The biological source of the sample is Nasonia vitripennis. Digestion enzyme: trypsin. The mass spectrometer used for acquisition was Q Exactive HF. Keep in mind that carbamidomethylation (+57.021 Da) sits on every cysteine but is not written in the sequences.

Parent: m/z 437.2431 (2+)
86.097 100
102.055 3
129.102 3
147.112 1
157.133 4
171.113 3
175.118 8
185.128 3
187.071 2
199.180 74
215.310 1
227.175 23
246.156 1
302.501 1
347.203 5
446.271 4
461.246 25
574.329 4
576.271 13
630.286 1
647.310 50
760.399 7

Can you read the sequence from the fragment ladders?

From precursor m/z 437.2431 and charge 2+, the neutral mass comes to 872.472 Da.

The y-ion series, read from the C-terminus, with a start of 19.018 (water plus a proton):
y1 175.118: +156.100 = R
y2 246.156: +71.038 = A
y4 461.246: +215.090 = a mass that would fit N + T, or Q + S
y5 576.271: +115.025 = D
y6 647.310: +71.039 = A
y7 760.399: +113.089 = L/I
Gap between the last y ion and the whole peptide (MH+): 113.08 = L/I

Partial sequence: LLAD<gap 215.090>AR. Read L as L or I.

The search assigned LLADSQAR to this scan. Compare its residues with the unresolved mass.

215.090 = SQ (calculated 215.091)
Calculated mass 872.472 Da; observed 872.472 Da.

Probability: 0.99
What each peak is: 86.097 (imm(L/I)) | 199.180 (a2) | 647.310 (y6) | 461.246 (y4) | 227.175 (b2) | 576.271 (y5) | 175.118 (y1) | 760.399 (y7) | 157.133 (int(LA-28)) | 185.128 (int(LA)) | 187.071 (int(AD)) | 630.286 (y6-17) | 246.156 (y2)